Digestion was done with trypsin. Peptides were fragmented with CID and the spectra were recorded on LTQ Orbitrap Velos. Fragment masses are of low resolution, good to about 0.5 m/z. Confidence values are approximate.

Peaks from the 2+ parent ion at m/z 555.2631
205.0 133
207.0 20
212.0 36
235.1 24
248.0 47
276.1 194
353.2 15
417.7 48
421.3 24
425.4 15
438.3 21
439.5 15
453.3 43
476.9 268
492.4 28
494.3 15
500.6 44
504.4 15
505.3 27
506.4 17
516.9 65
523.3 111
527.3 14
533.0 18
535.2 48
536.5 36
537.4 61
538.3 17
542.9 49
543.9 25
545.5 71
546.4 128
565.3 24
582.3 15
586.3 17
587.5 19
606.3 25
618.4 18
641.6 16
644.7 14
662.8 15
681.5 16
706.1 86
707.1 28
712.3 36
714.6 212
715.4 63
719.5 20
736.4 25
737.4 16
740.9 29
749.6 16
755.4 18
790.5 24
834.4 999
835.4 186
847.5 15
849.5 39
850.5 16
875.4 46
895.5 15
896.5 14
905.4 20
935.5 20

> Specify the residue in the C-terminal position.
Arginine (R)

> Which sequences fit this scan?
M[+15.9949]GAPMNAFVR (very high)

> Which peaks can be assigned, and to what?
{"205.0": "b2", "248.0": "a3", "276.1": "b3", "417.7": "y7++", "421.3": "y3", "453.3": "y8++", "492.4": "y4", "546.4": "p-H2O++", "606.3": "y5", "834.4": "y7", "835.4": "y7 M+1"}

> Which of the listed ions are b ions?
b2 and b3.

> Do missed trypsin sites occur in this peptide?
The peptide contains none.

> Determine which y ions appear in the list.
y3, y4, y5, y7 and y8.

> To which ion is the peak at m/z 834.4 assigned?
Ion: y7. m/z: 834.4. Corresponds to the last 7 residues (PMNAFVR), charge 1+.